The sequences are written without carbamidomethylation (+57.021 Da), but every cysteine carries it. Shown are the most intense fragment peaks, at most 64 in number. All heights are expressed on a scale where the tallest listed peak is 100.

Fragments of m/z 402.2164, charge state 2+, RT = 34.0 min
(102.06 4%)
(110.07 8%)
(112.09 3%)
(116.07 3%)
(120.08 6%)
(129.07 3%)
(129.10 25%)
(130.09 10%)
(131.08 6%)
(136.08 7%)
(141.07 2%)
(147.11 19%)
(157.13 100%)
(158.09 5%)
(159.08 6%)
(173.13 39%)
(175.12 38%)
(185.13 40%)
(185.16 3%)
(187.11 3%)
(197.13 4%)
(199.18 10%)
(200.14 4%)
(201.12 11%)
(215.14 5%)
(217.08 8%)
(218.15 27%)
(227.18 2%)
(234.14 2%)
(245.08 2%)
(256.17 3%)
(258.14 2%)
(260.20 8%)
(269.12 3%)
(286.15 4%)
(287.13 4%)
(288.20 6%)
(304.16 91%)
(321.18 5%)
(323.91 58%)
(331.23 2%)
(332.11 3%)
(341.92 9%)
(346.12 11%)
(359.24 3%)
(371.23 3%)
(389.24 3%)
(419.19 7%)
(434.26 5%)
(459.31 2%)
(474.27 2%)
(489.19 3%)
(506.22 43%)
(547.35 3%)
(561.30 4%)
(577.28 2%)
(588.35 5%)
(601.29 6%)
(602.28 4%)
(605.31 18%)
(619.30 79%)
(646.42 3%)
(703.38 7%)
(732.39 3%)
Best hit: ALLSDER - 0.99
Modified residues: none | Molecular formula: C33H58N10O13 | Theoretical neutral mass: 802.4185 Da | Precursor mass error: -0.3 ppm | Intensity explained: 62% | Backbone bonds with an ion: 6 of 6 | Protein match: LLGL scribble cell polarity complex component 2 (LLGL2, Q6P1M3) | Species: Homo sapiens | Stretches of unproven order: none
Labelled peaks: 175.12 -> y1 | 304.16 -> y2 | 419.19 -> y3 | 506.22 -> y4 | 619.30 -> y5 | 732.39 -> y6 | 185.13 -> b2 | 158.09 -> y1-NH3 | 286.15 -> y2-H2O | 287.13 -> y2-NH3 | 489.19 -> y4-NH3 | 601.29 -> y5-H2O | 602.28 -> y5-NH3 | 157.13 -> a2 | 173.13 -> int(LS-CO) | 199.18 -> int(LL-CO) | 201.12 -> int(LS) | 217.08 -> int(DE-CO) | 227.18 -> int(LL) | 245.08 -> int(DE) | 332.11 -> int(SDE) | 102.06 -> Imm-E | 112.09 -> Imm-R-NH3

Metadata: This one is from Homo sapiens. Recorded for this sample: strain: VCaP; material: prostate cancer cell line. Digestion of the proteins employed trypsin. Instrument: Q Exactive Plus, HCD.